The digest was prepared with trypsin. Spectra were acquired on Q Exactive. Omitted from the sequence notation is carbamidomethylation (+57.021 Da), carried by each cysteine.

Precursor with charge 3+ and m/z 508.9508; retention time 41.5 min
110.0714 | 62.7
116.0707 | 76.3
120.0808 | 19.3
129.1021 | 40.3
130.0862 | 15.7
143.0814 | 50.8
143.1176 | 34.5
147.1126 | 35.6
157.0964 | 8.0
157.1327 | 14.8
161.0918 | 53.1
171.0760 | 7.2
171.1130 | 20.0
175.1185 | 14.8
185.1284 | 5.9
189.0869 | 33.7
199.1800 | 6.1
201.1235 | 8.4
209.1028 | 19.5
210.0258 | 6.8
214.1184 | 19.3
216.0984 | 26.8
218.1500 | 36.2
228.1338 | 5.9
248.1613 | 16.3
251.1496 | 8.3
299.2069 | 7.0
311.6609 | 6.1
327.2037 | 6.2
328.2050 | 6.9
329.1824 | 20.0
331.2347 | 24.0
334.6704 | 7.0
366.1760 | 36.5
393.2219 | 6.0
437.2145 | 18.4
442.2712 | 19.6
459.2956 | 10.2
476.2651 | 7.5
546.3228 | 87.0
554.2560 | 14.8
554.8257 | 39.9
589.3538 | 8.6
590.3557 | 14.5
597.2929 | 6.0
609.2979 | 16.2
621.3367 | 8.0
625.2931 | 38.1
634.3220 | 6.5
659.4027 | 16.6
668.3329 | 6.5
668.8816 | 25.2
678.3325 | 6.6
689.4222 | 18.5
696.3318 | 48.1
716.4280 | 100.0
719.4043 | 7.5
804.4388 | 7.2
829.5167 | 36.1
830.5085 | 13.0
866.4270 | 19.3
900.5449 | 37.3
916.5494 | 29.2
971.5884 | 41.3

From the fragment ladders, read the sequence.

The precursor m/z of 508.9508 at charge 3+ translates to a neutral mass of 1523.831 Da.

y series, read from the C-terminus, starting from water plus a proton (19.018):
y1 147.1126: +128.0948 = K
y2 218.1500: +71.0374 = A
y3 331.2347: +113.0847 = L/I
y4 459.2956: +128.0609 = Q
y5 546.3228: +87.0272 = S
y6 659.4027: +113.0799 = L/I
y7 716.4280: +57.0253 = G
y8 829.5167: +113.0887 = L/I
y9 900.5449: +71.0282 = A
y10 971.5884: +71.0435 = A
Last y -> MH+ (whole peptide): 553.25 = a gap, left open

b series, read from the N-terminus, starting from a proton (1.007):
b2 189.0869: +188.0796 = a gap, perhaps G + M, or S + T
b? 554.2560: +365.1691 = a gap, left open
b? 625.2931: +71.0371 = A
b? 696.3318: +71.0387 = A
b? 866.4270: +170.0952 = a gap, perhaps A + V, or G + L/I

That gives [gap 188.0796][gap 365.1691]AALGLSQLAK; these steps do not settle the rest. Any L could be I.

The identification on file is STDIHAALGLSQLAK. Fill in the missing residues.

188.0796 Da is ST, whose residues add up to 188.080.
365.1691 Da is DIH, whose residues add up to 365.170.
Whole peptide: calculated 1523.831 Da, measured 1523.831.

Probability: 0.99
Annotation: 716.43 = y7, 546.32 = y5, 110.07 = imm. H, 161.09 = a2, 143.08 = internal-AA, 696.33 = b7, 971.59 = y10, 129.10 = y1-H2O, 554.83 = y11^2, 625.29 = b6, 900.54 = y9, 366.18 = internal-DIH, 218.15 = y2, 829.52 = y8, 147.11 = y1, 143.12 = internal-LG-CO, 189.09 = b2, 216.10 = internal-SQ, 668.88 = y13^2, 331.23 = y3, 171.11 = internal-LG, 329.18 = internal-LSQ, 442.27 = y4-NH3, 209.10 = internal-HA, 866.43 = b9, 437.21 = internal-DIHA, 659.40 = y6, 130.09 = y1-NH3, 554.26 = b5, 157.13 = internal-AL-CO, 459.30 = y4, 201.12 = y2-NH3, 251.15 = internal-IH, 719.40 = y14^2, 171.08 = b2-H2O, 668.33 = a7, 393.22 = internal-IHAA, 185.13 = internal-AL